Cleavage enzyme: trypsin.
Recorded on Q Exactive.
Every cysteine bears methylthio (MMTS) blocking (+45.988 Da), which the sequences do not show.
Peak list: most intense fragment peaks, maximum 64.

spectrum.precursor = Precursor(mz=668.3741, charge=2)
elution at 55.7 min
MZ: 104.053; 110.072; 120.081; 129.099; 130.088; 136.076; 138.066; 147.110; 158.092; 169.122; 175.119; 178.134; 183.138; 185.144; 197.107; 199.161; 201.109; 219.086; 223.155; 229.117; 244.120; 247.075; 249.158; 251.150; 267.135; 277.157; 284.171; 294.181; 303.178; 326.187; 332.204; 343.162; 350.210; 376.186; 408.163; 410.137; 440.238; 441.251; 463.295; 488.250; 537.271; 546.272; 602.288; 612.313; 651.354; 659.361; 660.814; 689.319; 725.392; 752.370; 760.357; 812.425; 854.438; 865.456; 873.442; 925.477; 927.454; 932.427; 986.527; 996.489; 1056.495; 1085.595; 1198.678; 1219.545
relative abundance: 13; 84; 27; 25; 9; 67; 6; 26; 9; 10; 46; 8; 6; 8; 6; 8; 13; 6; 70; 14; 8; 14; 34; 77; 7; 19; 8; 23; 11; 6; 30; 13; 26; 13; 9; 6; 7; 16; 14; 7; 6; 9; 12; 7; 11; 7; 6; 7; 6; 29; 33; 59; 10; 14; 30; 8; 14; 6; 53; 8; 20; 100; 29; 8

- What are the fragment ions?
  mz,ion
175.119,y1+
303.178,y3+
689.319,y6+
760.357,y7+
873.442,y8+
986.527,y9+
1085.595,y10+
1198.678,y11+
251.150,b2+
158.092,y1-NH3+
332.204,b3-H2O+
223.155,a2+
659.361,p-H2O++
110.072,imm H

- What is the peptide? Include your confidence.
  HLVLIAQEEGAR [secure, 99%]
Probable co-eluting peptide: MDYAEINVDHK [z=2] - b2+ 247.075, y2+ 284.171, b3+ 410.137, y5+ 612.313, y6+ 725.392, y7+ 854.438, y8+ 925.477